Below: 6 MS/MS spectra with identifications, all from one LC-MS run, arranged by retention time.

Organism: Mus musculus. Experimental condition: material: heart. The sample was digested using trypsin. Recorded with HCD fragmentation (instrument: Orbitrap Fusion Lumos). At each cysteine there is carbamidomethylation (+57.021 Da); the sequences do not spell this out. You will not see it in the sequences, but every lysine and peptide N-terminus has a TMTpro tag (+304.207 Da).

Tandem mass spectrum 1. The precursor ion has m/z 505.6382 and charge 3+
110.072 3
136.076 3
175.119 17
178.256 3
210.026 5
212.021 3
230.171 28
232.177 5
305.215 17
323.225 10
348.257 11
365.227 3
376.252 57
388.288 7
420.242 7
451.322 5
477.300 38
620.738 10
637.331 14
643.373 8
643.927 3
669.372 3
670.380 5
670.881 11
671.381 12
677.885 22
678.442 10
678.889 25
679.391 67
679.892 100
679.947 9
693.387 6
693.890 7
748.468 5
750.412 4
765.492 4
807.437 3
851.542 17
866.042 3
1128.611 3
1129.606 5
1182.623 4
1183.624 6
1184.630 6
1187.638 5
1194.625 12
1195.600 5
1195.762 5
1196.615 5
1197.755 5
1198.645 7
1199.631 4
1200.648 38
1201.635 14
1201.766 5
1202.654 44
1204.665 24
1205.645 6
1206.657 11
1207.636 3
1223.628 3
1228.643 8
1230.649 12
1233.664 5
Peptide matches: {"GGSMLGTKR": 0.90}
Explained intensity: 8%
Residues whose order the peaks leave open: G1-M4, T7-K8
Annotation:
110.072 3 ?
136.076 3 ?
175.119 17 y1
178.256 3 ?
210.026 5 ?
212.021 3 ?
230.171 28 ?
232.177 5 ?
305.215 17 cleaved tag
323.225 10 ?
348.257 11 ?
365.227 3 ?
376.252 57 ?
388.288 7 ?
420.242 7 ?
451.322 5 ?
477.300 38 ?
620.738 10 ?
637.331 14 b4
643.373 8 ?
643.927 3 ?
669.372 3 ?
670.380 5 ?
670.881 11 ?
671.381 12 ?
677.885 22 ?
678.442 10 ?
678.889 25 ?
679.391 67 ?
679.892 100 ?
679.947 9 ?
693.387 6 ?
693.890 7 ?
748.468 5 y4-NH3
750.412 4 b5
765.492 4 y4
807.437 3 b6
851.542 17 ?
866.042 3 ?
1128.611 3 ?
1129.606 5 ?
1182.623 4 ?
1183.624 6 ?
1184.630 6 ?
1187.638 5 ?
1194.625 12 ?
1195.600 5 ?
1195.762 5 ?
1196.615 5 ?
1197.755 5 ?
1198.645 7 ?
1199.631 4 ?
1200.648 38 ?
1201.635 14 ?
1201.766 5 ?
1202.654 44 ?
1204.665 24 ?
1205.645 6 ?
1206.657 11 ?
1207.636 3 ?
1223.628 3 ?
1228.643 8 ?
1230.649 12 ?
1233.664 5 ?

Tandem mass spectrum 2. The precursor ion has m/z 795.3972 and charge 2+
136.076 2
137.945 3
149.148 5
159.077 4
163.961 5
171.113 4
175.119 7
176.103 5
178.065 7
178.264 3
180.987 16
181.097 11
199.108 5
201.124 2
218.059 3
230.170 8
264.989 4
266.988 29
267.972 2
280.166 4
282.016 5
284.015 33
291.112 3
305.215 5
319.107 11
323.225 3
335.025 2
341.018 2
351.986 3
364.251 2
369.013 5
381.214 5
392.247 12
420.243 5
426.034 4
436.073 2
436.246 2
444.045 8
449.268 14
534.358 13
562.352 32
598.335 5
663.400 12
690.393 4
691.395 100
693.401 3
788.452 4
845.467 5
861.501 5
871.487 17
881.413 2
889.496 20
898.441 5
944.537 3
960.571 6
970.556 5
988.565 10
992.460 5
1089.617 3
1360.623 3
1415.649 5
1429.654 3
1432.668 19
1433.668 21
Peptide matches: {"SGNENGEFYLR": 0.90}
Explained intensity: 11%
Residues whose order the peaks leave open: N3-E4, N5-E7, F8-L10
Annotation:
136.076 2 Y immonium
137.945 3 ?
149.148 5 ?
159.077 4 ?
163.961 5 ?
171.113 4 ?
175.119 7 y1
176.103 5 ?
178.065 7 ?
178.264 3 ?
180.987 16 ?
181.097 11 ?
199.108 5 ?
201.124 2 ?
218.059 3 ?
230.170 8 ?
264.989 4 ?
266.988 29 ?
267.972 2 ?
280.166 4 ?
282.016 5 ?
284.015 33 ?
291.112 3 ?
305.215 5 cleaved tag
319.107 11 ?
323.225 3 ?
335.025 2 ?
341.018 2 ?
351.986 3 ?
364.251 2 a1
369.013 5 ?
381.214 5 ?
392.247 12 b1
420.243 5 ?
426.034 4 ?
436.073 2 ?
436.246 2 ?
444.045 8 ?
449.268 14 b2
534.358 13 ?
562.352 32 ?
598.335 5 y4
663.400 12 ?
690.393 4 ?
691.395 100 ?
693.401 3 ?
788.452 4 ?
845.467 5 ?
861.501 5 ?
871.487 17 ?
881.413 2 y7-NH3
889.496 20 ?
898.441 5 y7
944.537 3 ?
960.571 6 ?
970.556 5 ?
988.565 10 ?
992.460 5 b7
1089.617 3 ?
1360.623 3 ?
1415.649 5 ?
1429.654 3 ?
1432.668 19 ?
1433.668 21 ?

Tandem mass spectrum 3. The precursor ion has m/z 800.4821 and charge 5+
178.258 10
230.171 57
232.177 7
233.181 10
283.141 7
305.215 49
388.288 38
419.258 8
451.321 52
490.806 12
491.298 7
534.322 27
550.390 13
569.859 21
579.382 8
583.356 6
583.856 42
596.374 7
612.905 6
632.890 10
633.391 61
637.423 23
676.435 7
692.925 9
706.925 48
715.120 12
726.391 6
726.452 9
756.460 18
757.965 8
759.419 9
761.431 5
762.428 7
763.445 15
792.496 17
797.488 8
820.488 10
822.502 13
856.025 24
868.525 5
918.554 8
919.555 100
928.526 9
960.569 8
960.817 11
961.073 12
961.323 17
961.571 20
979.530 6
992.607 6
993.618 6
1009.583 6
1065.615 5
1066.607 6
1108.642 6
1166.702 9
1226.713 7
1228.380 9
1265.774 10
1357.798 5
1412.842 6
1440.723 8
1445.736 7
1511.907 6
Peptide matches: {"NKESVVFVQTDKPVYKPGQSVK": 0.99}
Explained intensity: 59%
Residues whose order the peaks leave open: K2-E3, T10-D11, P13-V14, G18-Q19
Annotation:
178.258 10 ?
230.171 57 ?
232.177 7 ?
233.181 10 ?
283.141 7 int PGQ
305.215 49 cleaved tag
388.288 38 ?
419.258 8 b1
451.321 52 y1
490.806 12 b3++
491.298 7 ?
534.322 27 b4++
550.390 13 y2
569.859 21 ?
579.382 8 ?
583.356 6 ?
583.856 42 b5++
596.374 7 int YK
612.905 6 ?
632.890 10 ?
633.391 61 b6++
637.423 23 y3
676.435 7 y7++
692.925 9 ?
706.925 48 b7++
715.120 12 y11+++
726.391 6 ?
726.452 9 ?
756.460 18 b8++
757.965 8 y8++
759.419 9 ?
761.431 5 ?
762.428 7 ?
763.445 15 ?
792.496 17 int KPVY
797.488 8 ?
820.488 10 b9++
822.502 13 y5
856.025 24 y10++
868.525 5 ?
918.554 8 ?
919.555 100 y6
928.526 9 b11++
960.569 8 ?
960.817 11 ?
961.073 12 ?
961.323 17 ?
961.571 20 ?
979.530 6 ?
992.607 6 ?
993.618 6 ?
1009.583 6 ?
1065.615 5 ?
1066.607 6 ?
1108.642 6 ?
1166.702 9 b5
1226.713 7 ?
1228.380 9 ?
1265.774 10 b6
1357.798 5 ?
1412.842 6 b7
1440.723 8 ?
1445.736 7 ?
1511.907 6 b8

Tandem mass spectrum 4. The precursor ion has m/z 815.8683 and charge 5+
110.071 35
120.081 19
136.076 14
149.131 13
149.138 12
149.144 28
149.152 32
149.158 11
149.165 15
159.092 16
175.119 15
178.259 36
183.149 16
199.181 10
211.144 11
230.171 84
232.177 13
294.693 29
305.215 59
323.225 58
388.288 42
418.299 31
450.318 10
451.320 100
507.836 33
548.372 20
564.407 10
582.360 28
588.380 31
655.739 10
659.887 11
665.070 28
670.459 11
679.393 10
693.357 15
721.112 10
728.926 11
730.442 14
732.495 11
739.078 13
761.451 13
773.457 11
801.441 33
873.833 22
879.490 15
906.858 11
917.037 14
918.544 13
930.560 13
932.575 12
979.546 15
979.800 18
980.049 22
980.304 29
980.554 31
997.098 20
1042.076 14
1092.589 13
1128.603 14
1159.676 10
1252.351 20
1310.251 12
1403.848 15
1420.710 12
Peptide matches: {"ILRPGGCLFLKEPVETAEVNNDKMK": 0.90}
Explained intensity: 35%
Residues whose order the peaks leave open: L2-F9, L10-K11, P13-V14, T16-E18, N20-D22
Annotation:
110.071 35 ?
120.081 19 F immonium
136.076 14 ?
149.131 13 ?
149.138 12 ?
149.144 28 ?
149.152 32 ?
149.158 11 ?
149.165 15 ?
159.092 16 ?
175.119 15 ?
178.259 36 ?
183.149 16 ?
199.181 10 ?
211.144 11 ?
230.171 84 ?
232.177 13 ?
294.693 29 ?
305.215 59 cleaved tag
323.225 58 ?
388.288 42 ?
418.299 31 b1
450.318 10 ?
451.320 100 y1
507.836 33 y3++
548.372 20 ?
564.407 10 ?
582.360 28 y2
588.380 31 ?
655.739 10 ?
659.887 11 b9++
665.070 28 b12+++
670.459 11 b3-NH3
679.393 10 y6++
693.357 15 ?
721.112 10 ?
728.926 11 y7++
730.442 14 b14+++
732.495 11 ?
739.078 13 ?
761.451 13 ?
773.457 11 b15+++
801.441 33 ?
873.833 22 b18+++
879.490 15 y10++
906.858 11 b19+++
917.037 14 ?
918.544 13 ?
930.560 13 ?
932.575 12 b11++
979.546 15 ?
979.800 18 ?
980.049 22 ?
980.304 29 ?
980.554 31 ?
997.098 20 b12++
1042.076 14 y13++
1092.589 13 ?
1128.603 14 ?
1159.676 10 b15++
1252.351 20 ?
1310.251 12 b18++
1403.848 15 ?
1420.710 12 ?

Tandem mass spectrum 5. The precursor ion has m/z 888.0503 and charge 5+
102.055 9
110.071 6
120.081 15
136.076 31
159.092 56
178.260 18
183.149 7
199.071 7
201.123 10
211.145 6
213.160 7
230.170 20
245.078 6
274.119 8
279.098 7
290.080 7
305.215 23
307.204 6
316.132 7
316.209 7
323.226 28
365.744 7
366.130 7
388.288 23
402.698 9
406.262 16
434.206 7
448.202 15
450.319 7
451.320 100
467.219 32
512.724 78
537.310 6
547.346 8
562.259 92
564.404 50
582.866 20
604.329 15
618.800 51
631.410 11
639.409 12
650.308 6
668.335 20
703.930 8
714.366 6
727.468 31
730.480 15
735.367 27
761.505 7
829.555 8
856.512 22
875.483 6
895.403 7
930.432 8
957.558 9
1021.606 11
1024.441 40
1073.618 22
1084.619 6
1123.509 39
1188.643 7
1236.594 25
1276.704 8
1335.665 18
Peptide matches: {"M[Oxidation]SEMCEVLVYDSWEAEDPTKVVEDIEYLK": 0.85, "other": 0.15}
Explained intensity: 45%
Residues whose order the peaks leave open: M1-D17, P18-E23, D24-I25
Annotation:
102.055 9 E immonium
110.071 6 ?
120.081 15 ?
136.076 31 Y immonium
159.092 56 W immonium
178.260 18 ?
183.149 7 ?
199.071 7 ?
201.123 10 ?
211.145 6 ?
213.160 7 ?
230.170 20 ?
245.078 6 ?
274.119 8 ?
279.098 7 ?
290.080 7 ?
305.215 23 cleaved tag
307.204 6 ?
316.132 7 ?
316.209 7 ?
323.226 28 ?
365.744 7 ?
366.130 7 int YDS
388.288 23 ?
402.698 9 ?
406.262 16 ?
434.206 7 ?
448.202 15 ?
450.319 7 ?
451.320 100 y1
467.219 32 ?
512.724 78 ?
537.310 6 ?
547.346 8 ?
562.259 92 ?
564.404 50 y2
582.866 20 ?
604.329 15 b3-CH4SO
618.800 51 ?
631.410 11 int PTK
639.409 12 ?
650.308 6 b3-H2O
668.335 20 ?
703.930 8 ?
714.366 6 ?
727.468 31 y3
730.480 15 int PTKV
735.367 27 b4-CH4SO
761.505 7 ?
829.555 8 ?
856.512 22 y4
875.483 6 ?
895.403 7 b5-CH4SO
930.432 8 ?
957.558 9 ?
1021.606 11 y12++
1024.441 40 b6-CH4SO
1073.618 22 ?
1084.619 6 y6
1123.509 39 b7-CH4SO
1188.643 7 ?
1236.594 25 b8-CH4SO
1276.704 8 ?
1335.665 18 b9-CH4SO

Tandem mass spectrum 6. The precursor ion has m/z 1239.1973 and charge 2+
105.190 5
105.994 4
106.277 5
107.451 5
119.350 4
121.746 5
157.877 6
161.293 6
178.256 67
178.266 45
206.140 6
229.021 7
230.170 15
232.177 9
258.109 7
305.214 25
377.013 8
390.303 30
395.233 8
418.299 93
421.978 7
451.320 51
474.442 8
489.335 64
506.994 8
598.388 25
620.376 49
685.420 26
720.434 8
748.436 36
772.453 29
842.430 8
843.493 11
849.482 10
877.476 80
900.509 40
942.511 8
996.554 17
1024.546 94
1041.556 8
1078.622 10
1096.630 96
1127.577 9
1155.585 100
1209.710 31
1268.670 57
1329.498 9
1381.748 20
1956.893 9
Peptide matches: {"LAMQEFMILPVGASSFK": 0.99}
Explained intensity: 78%
Residues whose order the peaks leave open: P10-V11
Annotation:
105.190 5 ?
105.994 4 ?
106.277 5 ?
107.451 5 ?
119.350 4 ?
121.746 5 ?
157.877 6 ?
161.293 6 ?
178.256 67 ?
178.266 45 ?
206.140 6 ?
229.021 7 ?
230.170 15 ?
232.177 9 ?
258.109 7 int QE
305.214 25 cleaved tag
377.013 8 ?
390.303 30 a1
395.233 8 ?
418.299 93 b1
421.978 7 ?
451.320 51 y1
474.442 8 ?
489.335 64 b2
506.994 8 ?
598.388 25 y2
620.376 49 b3
685.420 26 y3
720.434 8 a4
748.436 36 b4
772.453 29 y4
842.430 8 ?
843.493 11 y5
849.482 10 a5
877.476 80 b5
900.509 40 y6
942.511 8 ?
996.554 17 a6
1024.546 94 b6
1041.556 8 ?
1078.622 10 y8-H2O
1096.630 96 y8
1127.577 9 ?
1155.585 100 b7
1209.710 31 y9
1268.670 57 b8
1329.498 9 ?
1381.748 20 b9
1956.893 9 ?